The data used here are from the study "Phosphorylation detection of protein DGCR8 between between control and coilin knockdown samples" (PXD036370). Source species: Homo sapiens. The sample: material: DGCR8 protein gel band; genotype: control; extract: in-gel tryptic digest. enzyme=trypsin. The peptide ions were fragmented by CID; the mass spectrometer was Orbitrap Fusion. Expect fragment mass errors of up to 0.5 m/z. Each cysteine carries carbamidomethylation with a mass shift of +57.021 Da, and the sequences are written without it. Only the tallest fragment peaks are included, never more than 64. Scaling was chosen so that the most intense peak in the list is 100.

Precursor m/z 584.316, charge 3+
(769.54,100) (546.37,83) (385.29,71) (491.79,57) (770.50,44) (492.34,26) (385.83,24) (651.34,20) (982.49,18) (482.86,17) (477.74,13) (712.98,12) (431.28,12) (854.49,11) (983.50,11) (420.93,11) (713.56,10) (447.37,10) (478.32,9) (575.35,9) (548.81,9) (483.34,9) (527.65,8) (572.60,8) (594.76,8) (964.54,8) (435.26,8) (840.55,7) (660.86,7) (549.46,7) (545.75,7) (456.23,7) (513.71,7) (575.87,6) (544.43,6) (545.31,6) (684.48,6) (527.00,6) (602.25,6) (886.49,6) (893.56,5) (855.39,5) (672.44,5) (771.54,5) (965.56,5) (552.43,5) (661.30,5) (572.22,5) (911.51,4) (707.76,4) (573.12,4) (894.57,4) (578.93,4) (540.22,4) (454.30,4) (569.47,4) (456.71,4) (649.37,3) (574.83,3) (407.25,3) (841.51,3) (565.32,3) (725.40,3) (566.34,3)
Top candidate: EKDPLGAEAAPGALGQVK (highly likely, 90%)
Modifications: none
Formula: C76H127N21O26
Monoisotopic mass: 1749.9261 Da
Bond coverage: 4 of 17
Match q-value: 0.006
Protein match: Microprocessor complex subunit DGCR8 (DGCR8, Q8WYQ5)
Protein positions: 407-424
Species: Homo sapiens
Precursor neutral mass: 1749.926 Da
Cleavage: one end was not made by the enzyme
What each peak is:
| m/z | ion |
|---|---|
| 385.29 | y8++ |
| 420.93 | y9++ or b8++ |
| 431.28 | y4+ |
| 447.37 | b9-H2O++ or y10-H2O++ |
| 482.86 | b10-H2O++ |
| 491.79 | b10++ |
| 544.43 | y5+ |
| 565.32 | b5-H2O+ |
| 660.86 | b14++ |
| 672.44 | y7+ |
| 769.54 | y8+ |
| 770.50 | y8+ isotope |
| 982.49 | b10+ |
| 983.50 | b10+ isotope |